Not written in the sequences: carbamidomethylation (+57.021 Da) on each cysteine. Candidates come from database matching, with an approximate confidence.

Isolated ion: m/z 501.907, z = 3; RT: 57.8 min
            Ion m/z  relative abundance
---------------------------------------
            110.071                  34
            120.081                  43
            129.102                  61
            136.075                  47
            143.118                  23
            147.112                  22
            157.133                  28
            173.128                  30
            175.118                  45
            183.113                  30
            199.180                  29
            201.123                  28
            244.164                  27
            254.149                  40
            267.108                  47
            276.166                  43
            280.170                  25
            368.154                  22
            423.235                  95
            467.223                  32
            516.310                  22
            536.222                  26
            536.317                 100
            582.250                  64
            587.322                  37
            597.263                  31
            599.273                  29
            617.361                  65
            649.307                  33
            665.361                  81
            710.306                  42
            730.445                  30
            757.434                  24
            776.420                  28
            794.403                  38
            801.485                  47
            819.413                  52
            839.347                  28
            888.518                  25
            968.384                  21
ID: HETVDQEELFTR [99%]
Modifications: none
Chemical formula: C64H98N18O24
Theoretical neutral mass: 1502.7001 Da
Intensity explained: 52%
Cleavages seen: 10 of 11
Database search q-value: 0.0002
From protein: Phosphoenolpyruvate carboxykinase (GTP) (JAZ07_09375, A0A9E4N4R8)
Measured neutral mass: 1502.699 Da
Interpreted peaks: 110.07 -> imm(H), 120.08 -> imm(F), 173.13 -> TV-CO internal, 175.12 -> y_1, 183.11 -> TV-H2O internal, 201.12 -> TV internal, 267.11 -> b_2, 276.17 -> y_2, 368.15 -> b_3, 423.24 -> y_3, 467.22 -> b_4, 536.32 -> y_4, 582.25 -> b_5, 665.36 -> y_5, 710.31 -> b_6, 794.40 -> y_6, 839.35 -> b_7, 968.38 -> b_8

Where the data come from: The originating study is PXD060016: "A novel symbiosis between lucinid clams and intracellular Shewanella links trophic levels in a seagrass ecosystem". Sample details: organism: Loripes orbiculatus with symbionts (Candidatus Thiodiazotropha taylori, Shewanella sp.); material: gill tissue; setting: intertidal seagrass sediment. Cleaved with trypsin. Instrument used: Q Exactive HF. Fragmentation used: HCD.